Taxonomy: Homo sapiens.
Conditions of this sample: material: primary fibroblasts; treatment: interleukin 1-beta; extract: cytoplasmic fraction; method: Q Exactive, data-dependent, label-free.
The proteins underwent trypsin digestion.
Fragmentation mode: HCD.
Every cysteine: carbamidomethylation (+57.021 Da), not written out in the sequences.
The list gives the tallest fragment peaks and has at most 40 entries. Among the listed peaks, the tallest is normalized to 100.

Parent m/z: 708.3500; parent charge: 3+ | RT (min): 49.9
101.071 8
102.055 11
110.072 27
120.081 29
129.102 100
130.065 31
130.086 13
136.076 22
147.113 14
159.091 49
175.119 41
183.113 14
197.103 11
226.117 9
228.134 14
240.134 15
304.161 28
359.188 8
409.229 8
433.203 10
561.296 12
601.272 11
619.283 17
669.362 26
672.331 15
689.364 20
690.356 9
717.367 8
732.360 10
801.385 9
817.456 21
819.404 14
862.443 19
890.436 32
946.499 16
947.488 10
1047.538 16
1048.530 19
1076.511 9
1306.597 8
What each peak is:
175.12 y1 +R
304.16 y2 +E
433.20 y3 +E
561.30 y4 +K
689.36 y5 +Q
817.46 y6 +K
409.23 y6(2+)
946.50 y7 +E
1047.54 y8 +T
619.28 b5
732.36 b6 +L
819.40 b7 +S
890.44 b8 +A
1076.51 b9 +W
1306.60 b11 +TE
672.33 y5-17
197.10 b2-17
601.27 b5-18
801.39 b7-18
862.44 a8
101.07 imm(Q)
102.06 imm(E)
120.08 imm(F)
159.09 imm(W)
Top candidate: GRFEELSAWTEKQKEER (good, 90%)
Formula: C92H143N27O31; Calculated monoisotopic mass: 2122.0443 Da; Precursor mass error: -7.6 ppm; Share of listed intensity explained: 55%; Source protein: Optineurin (OPTN, Q96CV9); Location: 67-83; Taxon: Homo sapiens; Measured neutral mass: 2122.028 Da